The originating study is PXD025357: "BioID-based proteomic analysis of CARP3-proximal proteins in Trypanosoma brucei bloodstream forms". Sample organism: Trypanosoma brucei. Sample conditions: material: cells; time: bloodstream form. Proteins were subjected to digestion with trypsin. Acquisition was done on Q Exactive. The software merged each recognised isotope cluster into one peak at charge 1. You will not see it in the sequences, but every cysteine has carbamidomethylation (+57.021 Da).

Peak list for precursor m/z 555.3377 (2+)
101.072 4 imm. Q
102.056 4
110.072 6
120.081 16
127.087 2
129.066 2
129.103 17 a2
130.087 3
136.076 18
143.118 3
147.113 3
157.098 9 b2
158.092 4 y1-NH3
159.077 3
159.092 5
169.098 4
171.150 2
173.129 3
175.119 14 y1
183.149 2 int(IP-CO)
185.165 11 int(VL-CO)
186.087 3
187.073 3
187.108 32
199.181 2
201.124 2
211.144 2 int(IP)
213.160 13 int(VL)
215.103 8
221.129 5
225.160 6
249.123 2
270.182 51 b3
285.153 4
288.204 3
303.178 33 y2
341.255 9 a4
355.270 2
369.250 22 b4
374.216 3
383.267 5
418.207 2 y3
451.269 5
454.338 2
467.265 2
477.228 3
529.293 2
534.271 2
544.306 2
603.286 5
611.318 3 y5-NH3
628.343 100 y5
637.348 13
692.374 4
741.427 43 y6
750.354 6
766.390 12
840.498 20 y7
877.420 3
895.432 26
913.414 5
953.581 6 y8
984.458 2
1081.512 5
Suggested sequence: GVLVIPLDQR, firm, 99%
Modified residues: none
Chemical formula: C50H88N14O14
Calculated monoisotopic mass: 1108.6604 Da
Error: +0.4 ppm
Intensity explained: 59%
Bond coverage: 7 of 9
Protein: Sodium stibogluconate resistance protein (Tb07.27E10.660, Q57ZF5)
Location: 109-118
Species: Trypanosoma brucei
Neutral mass: 1108.661 Da
Termini: one end was not made by the enzyme